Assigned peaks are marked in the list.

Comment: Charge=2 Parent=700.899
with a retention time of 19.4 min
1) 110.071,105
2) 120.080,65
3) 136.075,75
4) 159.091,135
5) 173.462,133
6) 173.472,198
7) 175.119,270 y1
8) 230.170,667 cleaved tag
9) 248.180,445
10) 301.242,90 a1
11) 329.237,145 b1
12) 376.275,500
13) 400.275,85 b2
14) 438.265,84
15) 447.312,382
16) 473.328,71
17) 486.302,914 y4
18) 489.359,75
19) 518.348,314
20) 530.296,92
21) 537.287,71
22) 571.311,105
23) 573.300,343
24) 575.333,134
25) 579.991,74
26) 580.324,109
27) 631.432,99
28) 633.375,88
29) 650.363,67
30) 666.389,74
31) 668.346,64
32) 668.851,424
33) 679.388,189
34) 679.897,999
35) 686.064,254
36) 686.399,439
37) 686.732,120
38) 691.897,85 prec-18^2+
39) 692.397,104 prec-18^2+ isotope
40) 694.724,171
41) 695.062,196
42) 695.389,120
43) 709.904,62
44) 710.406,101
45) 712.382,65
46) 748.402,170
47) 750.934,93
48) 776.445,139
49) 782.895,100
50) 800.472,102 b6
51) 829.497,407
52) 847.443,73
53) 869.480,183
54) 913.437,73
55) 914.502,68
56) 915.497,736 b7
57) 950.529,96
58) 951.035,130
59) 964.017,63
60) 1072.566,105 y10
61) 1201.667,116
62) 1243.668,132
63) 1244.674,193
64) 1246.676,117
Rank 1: [TMT6plex]-VAGTLEDPTLR (confidence 99%)
Modified residues: a TMT 6/10/11-plex tag on the N-terminus | Monoisotopic mass: 1399.7874 Da | From protein: Peptidase S54 rhomboid domain-containing protein (CTHT_0060150, G0SEY6) | Position in protein: 147-157 | Precursor neutral mass: 1399.783 Da | Order taken from the database: G3-E6, P8-L10

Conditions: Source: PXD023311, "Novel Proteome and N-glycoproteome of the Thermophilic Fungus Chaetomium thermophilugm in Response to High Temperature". The sample comes from Thermochaetoides thermophila. Conditions of this sample: strain: CGMCC 3.17990; material: mycelium; medium: CCM medium; time: 3 days growth; temperature: 30, 50 and 55 °C mixed in one TMT set; fraction: 11. Digestion of the proteins employed trypsin. These are HCD spectra acquired on Q Exactive Plus.